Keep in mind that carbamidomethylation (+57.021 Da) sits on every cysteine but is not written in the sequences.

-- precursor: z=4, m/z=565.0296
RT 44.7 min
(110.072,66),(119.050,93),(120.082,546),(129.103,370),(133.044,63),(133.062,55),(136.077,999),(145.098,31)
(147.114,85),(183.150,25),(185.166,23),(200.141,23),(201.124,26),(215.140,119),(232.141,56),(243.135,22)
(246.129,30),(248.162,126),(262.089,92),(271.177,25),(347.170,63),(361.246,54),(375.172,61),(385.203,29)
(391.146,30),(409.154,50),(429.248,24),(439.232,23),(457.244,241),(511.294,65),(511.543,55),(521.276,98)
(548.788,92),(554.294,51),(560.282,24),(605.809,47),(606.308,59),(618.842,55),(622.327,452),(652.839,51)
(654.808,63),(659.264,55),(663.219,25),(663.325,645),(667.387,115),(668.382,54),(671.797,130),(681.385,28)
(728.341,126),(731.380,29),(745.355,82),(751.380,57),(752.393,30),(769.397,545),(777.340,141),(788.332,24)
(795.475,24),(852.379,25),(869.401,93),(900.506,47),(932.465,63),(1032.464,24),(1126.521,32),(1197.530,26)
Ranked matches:
  KAAGEPIKEGDNDYFTCITK - secure
Modified residues: only the fixed ones | Monoisotopic mass: 2256.0732 Da | Explained intensity: 75% | Bond coverage: 15 of 19 | From protein: DnaJ homolog subfamily C member 2 (DNAJC2, Q99543) | Location: 124-143 | Observed mass: 2256.089 Da
Explained peaks: 147.114 y1+, 248.162 y2+, 361.246 y3+, 521.276 y4+, 622.327 y5+, 769.397 y6+, 385.203 y6++, 932.465 y7+, 200.141 b2+, 271.177 b3+, 457.244 b5+, 554.294 b6+, 667.387 b7+, 795.475 b8+, 548.788 b11++, 605.809 b12++, 663.325 b13++, 129.103 y1-H2O+, 751.380 y6-H2O+, 439.232 b5-H2O+, 654.808 b13-NH3++, 429.248 a5+, 215.140 int. IT, 262.089 int. TC, 375.172 int. TCI, 391.146 int. FTC-H2O, 409.154 int. FTC, 120.082 F immonium, 133.044 C(cam) immonium, 136.077 Y immonium, 606.308 b12++ isotope

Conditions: The origin of the sample is Homo sapiens. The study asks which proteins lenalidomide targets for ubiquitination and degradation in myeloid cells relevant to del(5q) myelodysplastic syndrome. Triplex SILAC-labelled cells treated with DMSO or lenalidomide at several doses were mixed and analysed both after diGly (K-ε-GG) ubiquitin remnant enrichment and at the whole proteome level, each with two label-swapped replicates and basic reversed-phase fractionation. Experimental condition: extract: whole proteome; method: triplex SILAC (light/medium/heavy), basic reversed-phase fractionation, Q Exactive; silac mix: light DMSO, medium lenalidomide 1 uM, heavy lenalidomide 10 uM; fraction: 21. The proteins had been digested by trypsin. The method of fragmentation was HCD.